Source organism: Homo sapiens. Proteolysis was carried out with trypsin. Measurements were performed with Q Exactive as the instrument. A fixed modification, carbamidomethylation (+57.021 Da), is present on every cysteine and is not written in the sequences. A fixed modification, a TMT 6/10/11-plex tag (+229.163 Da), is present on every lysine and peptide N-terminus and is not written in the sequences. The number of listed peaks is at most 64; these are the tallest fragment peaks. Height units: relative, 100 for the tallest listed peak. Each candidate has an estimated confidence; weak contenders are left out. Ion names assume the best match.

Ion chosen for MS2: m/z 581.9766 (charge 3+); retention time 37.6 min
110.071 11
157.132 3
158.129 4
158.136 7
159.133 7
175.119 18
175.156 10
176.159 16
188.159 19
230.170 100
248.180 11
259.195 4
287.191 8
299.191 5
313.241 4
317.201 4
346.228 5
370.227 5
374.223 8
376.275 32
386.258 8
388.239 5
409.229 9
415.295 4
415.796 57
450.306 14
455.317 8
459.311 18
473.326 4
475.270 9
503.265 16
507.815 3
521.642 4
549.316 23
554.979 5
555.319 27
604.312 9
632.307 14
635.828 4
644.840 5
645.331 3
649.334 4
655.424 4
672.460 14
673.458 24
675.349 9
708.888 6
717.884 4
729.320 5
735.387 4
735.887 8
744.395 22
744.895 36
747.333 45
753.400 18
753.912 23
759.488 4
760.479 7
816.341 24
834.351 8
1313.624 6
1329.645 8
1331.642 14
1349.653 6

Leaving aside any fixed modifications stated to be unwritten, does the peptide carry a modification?
Reportable modification: yes; phosphorylation on S6.

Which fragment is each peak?
intact tag 230.17
a1+ 259.20
b1+ 287.19
a2+ 346.23
b2+ 374.22
y1+ 376.28
y3++ 415.80
y4-H3PO4++ 450.31
a3+ 475.27
b3+ 503.27
y5-H3PO4++ 507.82
parent-H3PO4+++ 549.32
a4+ 604.31
b4+ 632.31
b5-H2O+ 729.32
b5+ 747.33

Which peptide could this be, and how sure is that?
GSEEDS[Phospho]PKK (high)